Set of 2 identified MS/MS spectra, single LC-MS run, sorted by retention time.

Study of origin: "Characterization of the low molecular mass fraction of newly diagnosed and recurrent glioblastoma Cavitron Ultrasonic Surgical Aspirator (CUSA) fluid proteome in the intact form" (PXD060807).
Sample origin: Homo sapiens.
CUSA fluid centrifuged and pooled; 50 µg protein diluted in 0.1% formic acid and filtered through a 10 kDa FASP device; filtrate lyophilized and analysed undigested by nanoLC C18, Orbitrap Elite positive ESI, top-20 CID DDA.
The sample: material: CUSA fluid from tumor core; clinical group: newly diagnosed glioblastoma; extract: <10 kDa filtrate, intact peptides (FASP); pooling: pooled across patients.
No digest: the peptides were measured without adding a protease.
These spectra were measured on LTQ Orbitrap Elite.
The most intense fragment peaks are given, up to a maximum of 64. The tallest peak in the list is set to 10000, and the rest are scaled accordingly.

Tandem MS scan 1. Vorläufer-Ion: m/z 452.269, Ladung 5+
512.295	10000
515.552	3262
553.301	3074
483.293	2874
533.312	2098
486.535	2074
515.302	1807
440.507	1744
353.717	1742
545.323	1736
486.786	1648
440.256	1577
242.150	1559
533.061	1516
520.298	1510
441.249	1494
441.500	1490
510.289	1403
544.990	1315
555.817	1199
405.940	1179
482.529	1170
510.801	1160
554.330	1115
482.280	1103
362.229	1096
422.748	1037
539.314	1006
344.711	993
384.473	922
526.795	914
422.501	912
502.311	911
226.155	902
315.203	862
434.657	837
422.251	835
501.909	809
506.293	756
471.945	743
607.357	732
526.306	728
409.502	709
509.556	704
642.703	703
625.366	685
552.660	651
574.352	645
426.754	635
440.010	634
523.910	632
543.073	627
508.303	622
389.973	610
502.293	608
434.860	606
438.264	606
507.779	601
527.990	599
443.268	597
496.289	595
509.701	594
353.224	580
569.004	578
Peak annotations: y3 315.203, y5 483.293, y5^2+ 242.150, y6 554.330, y7 625.366, y11^2+ 520.298, y12^2+ 555.817, y16^3+ 512.295, y17^3+ 545.323, b5 496.289, b7^2+ 362.229, b11^2+ 574.352, b15^3+ 502.293, b16^3+ 544.990, b6-17 607.357, b7-18^2+ 353.224, b7-17^2+ 353.717
Best hit: KAPAQKVPAQKATGQKAAPAPKA
Probability: 90%
Not ruled out: none in contention

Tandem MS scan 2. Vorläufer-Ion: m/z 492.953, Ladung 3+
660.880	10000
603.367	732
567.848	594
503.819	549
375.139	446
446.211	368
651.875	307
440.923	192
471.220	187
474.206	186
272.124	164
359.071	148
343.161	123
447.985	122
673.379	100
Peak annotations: y9^2+ 503.819, y10^2+ 567.848, y11^2+ 603.367, y12^2+ 660.880, y12^3+ 440.923, b3 272.124, b4 343.161, b5 471.220, b13^2+ 673.379, y12-18^2+ 651.875
Best hit: GVDAQGTLSKIFKL
Probability: 90%
Not ruled out: none in contention